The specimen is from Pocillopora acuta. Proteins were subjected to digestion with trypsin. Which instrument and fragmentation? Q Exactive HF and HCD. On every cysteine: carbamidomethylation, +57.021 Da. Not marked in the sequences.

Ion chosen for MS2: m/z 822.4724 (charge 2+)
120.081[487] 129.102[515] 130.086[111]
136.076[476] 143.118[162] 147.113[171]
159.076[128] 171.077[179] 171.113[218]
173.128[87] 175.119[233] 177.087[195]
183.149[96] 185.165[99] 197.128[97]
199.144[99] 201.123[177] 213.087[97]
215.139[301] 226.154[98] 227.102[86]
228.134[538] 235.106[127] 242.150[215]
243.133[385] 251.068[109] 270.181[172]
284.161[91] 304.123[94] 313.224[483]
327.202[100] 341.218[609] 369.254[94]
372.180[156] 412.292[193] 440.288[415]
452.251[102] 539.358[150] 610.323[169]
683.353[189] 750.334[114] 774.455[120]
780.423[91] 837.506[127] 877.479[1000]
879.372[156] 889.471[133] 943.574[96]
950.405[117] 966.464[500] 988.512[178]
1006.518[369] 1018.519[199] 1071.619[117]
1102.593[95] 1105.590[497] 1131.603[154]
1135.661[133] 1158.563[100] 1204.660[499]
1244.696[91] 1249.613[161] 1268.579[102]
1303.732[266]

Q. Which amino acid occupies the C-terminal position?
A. K = lysine.

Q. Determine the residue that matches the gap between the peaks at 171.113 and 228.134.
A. gap=57.021; residue=glycine (G); residue mass=57.021

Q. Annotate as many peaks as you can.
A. 147.113: y1, 452.251: y4, 610.323: y6, 780.423: y8, 877.479: y9, 1006.518: y10, 1105.590: y11, 1204.660: y12, 1303.732: y13, 171.113: b2, 228.134: b3, 341.218: b4, 440.288: b5, 539.358: b6, 129.102: y1-H2O, 130.086: y1-NH3, 988.512: y10-H2O, 143.118: a2, 313.224: a4, 412.292: a5, 159.076: SA internal, 173.128: IS-CO internal, 199.144: VV internal, 201.123: IS internal, 227.102: EP internal, 235.106: SF internal, 242.150: AGL internal, 270.181: GLV internal, 120.081: immonium F

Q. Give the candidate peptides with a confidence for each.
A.
1) VAGLVVVEPGISAASFK: secure

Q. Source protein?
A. AB hydrolase-1 domain-containing protein (pdam_00011202, A0A3M6TSH4, Pocillopora damicornis), residues 141 to 157.

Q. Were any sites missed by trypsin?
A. The peptide contains none.

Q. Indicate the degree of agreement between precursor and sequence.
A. theoretical_mz=822.4720; error=+0.5 ppm.